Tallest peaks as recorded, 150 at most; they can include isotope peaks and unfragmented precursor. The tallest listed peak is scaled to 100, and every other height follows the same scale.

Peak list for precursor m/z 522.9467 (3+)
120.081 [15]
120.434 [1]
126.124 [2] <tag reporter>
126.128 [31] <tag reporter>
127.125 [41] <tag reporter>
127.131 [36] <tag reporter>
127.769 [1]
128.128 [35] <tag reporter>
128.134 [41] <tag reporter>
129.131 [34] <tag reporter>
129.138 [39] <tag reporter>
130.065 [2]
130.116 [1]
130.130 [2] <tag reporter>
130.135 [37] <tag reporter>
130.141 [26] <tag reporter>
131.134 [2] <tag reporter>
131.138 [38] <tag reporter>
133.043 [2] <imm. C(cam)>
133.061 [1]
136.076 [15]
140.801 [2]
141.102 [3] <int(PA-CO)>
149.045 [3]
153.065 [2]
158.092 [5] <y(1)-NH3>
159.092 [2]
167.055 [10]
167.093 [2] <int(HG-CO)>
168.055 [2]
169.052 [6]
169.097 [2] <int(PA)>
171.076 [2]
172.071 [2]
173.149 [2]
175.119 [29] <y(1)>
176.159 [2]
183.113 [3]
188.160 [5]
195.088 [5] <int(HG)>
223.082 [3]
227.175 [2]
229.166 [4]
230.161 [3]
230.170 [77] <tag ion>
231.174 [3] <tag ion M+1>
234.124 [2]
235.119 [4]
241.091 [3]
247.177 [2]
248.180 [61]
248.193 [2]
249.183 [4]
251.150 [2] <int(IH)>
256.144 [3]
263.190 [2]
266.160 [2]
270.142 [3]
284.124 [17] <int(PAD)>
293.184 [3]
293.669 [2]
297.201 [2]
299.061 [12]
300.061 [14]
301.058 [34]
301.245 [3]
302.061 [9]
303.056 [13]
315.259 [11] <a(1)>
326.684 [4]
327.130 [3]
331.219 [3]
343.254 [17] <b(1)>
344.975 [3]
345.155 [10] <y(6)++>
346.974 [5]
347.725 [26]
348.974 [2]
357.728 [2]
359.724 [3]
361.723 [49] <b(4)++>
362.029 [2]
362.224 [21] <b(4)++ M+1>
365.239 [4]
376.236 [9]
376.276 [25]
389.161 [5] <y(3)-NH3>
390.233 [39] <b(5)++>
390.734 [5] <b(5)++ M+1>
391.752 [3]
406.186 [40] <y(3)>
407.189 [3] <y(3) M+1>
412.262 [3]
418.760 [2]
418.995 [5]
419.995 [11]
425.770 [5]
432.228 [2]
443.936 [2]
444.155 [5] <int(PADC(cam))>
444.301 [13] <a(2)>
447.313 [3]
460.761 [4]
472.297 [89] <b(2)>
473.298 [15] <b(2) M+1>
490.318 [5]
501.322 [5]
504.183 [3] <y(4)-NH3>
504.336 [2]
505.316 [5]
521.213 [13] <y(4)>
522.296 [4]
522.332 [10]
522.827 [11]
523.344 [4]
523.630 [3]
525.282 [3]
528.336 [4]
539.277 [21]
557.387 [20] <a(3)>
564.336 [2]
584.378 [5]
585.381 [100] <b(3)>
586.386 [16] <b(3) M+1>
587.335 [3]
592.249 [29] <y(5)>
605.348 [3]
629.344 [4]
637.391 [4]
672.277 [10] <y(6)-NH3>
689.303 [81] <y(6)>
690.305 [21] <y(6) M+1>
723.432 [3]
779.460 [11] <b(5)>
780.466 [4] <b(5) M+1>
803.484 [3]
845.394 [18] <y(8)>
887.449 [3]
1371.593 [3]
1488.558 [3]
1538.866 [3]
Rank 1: (tmt)-IEIHGVPADC(cam)AR
Estimated confidence: almost certain
Modified residues: a TMT 6/10/11-plex tag on the N-terminus and carbamidomethylation on C10; Elemental formula: C64[13C]4H112N19[15N]O20S; Intensity explained: 69%; Backbone bonds with an ion: 10 of 11; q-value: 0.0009; Protein match: 1-phosphatidylinositol 4,5-bisphosphate phosphodiesterase delta-3 (PLCD3, Q8N3E9); Observed mass: 1565.818 Da; Residues the ladder does not order: C10-A11

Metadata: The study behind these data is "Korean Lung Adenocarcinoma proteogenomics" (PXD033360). Sampled organism(s): Homo sapiens. Conditions of this sample: material: lung tissue; clinical group: never-smoker lung adenocarcinoma without EGFR or ALK alteration; extract: tryptic peptides, high-pH reversed-phase fraction, global proteome; fraction: 11. Protease for the digest: trypsin. Acquired on Q Exactive with HCD.